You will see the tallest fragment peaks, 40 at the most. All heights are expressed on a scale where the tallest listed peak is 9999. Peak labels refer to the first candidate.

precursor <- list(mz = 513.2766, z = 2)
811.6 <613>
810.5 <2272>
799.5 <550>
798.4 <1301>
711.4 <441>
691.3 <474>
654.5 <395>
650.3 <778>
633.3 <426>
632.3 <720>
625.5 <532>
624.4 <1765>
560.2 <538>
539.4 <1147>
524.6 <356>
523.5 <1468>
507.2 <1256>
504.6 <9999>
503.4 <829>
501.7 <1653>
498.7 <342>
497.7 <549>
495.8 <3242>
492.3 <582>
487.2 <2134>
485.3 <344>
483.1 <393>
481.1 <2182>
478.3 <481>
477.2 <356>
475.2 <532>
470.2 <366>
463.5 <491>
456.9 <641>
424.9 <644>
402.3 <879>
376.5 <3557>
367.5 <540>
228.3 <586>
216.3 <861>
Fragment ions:
216.3,b2
376.5,y1
402.3,b4
485.3,b5-H2O
503.4,b5
504.6,parent-H2O++
523.5,y2
524.6,y2 isotope
624.4,y3
625.5,y3 isotope
632.3,b6-H2O
650.3,b6
810.5,y5
811.6,y5 isotope
Peptide call: SQGETFK(tmt)
P(correct): 98%
Modifications: a TMT 6/10/11-plex tag on K7 | Elemental formula: C42[13C]4H73N10[15N]O15 | Theoretical neutral mass: 1024.5392 Da | Precursor mass error: -0.6 ppm | Bond coverage: 4 of 6 | Taxon: Mus musculus

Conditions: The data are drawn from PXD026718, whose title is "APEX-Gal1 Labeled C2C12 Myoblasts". The sample comes from Mus musculus. Recorded for this sample: strain: C2C12; material: myoblast cells; treatment: APEX-galectin-1 proximity labeling; extract: streptavidin enrichment of biotinylated proteins. Peptides were produced with trypsin as the protease. Mass spectrometer Orbitrap Fusion, fragmentation CID. Fragment tolerance: 0.5 m/z.